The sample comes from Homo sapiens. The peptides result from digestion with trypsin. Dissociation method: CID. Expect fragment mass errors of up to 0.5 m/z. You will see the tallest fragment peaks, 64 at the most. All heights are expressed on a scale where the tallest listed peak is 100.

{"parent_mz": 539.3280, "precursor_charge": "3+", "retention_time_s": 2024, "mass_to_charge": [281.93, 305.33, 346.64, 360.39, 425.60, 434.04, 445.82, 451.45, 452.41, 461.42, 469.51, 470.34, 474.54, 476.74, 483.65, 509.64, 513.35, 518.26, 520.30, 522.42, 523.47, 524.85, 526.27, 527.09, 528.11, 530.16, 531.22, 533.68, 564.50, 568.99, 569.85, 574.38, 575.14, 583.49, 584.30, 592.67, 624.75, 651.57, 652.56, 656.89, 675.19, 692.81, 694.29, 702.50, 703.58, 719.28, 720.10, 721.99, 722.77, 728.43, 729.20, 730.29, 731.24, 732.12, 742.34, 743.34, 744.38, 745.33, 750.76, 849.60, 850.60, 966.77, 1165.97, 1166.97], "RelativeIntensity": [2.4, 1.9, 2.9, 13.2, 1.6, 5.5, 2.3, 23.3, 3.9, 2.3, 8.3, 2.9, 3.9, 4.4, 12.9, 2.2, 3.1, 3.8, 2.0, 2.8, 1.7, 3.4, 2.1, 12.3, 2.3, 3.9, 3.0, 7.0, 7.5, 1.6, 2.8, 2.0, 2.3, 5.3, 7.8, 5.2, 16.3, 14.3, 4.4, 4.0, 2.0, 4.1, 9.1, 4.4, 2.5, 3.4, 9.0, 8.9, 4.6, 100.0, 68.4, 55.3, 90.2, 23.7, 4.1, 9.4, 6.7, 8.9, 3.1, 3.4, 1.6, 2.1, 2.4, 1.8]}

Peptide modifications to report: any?
Yes. To be listed: a TMTpro tag on the N-terminus and a TMTpro tag on K8.

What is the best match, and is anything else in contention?
(tmtpro)-REEFVSIK(tmtpro)
Match probability: 0.99
Lower-ranked matches: none found

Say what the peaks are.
{"b3²⁺": 360.39, "b4²⁺": 434.04, "y1": 451.45, "y1 M+1": 452.41, "b1": 461.42, "b5²⁺": 483.65, "b6²⁺": 527.09, "y2": 564.50, "b7²⁺": 583.49, "y3": 651.57, "y3 M+1": 652.56, "b3-NH3": 702.50, "b3-NH3 M+1": 703.58, "y4": 750.76}

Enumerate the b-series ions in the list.
b1, b3, b4, b5, b6 and b7.

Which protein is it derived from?
Protein regulator of cytokinesis 1 (PRC1, O43663), residues 171 to 178.

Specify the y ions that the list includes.
y1, y2, y3 and y4.